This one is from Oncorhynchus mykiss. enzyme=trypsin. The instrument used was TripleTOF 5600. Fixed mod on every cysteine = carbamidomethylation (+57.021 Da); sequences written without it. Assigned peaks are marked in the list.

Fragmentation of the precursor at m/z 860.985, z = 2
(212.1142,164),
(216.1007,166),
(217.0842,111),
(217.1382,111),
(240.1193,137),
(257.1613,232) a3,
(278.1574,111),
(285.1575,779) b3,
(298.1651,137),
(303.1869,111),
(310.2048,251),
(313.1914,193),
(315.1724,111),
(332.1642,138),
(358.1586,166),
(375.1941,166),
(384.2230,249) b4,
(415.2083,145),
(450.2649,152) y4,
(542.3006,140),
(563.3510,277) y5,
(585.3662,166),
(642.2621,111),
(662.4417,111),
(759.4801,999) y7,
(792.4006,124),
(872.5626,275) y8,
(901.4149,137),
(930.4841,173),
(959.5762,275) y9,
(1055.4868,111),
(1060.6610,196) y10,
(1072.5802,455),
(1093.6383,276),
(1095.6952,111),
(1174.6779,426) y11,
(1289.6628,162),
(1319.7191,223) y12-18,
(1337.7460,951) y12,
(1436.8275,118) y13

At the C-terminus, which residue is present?
Lysine, i.e. K.

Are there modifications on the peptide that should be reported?
None.

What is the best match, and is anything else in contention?
ANVVYNTSLPVLFGVK
Probability: 0.99
Other candidates: none close

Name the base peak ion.
The ion y7 gives the peak at m/z 759.4801; it corresponds to the last 7 residues (PVLFGVK), charge 1+.

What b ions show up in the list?
b3 and b4.

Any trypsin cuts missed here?
Missed cleavages: none.

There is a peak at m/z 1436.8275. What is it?
The ion observed at m/z 1436.8275 is y13. It represents the last 13 residues (VYNTSLPVLFGVK), charge 1+.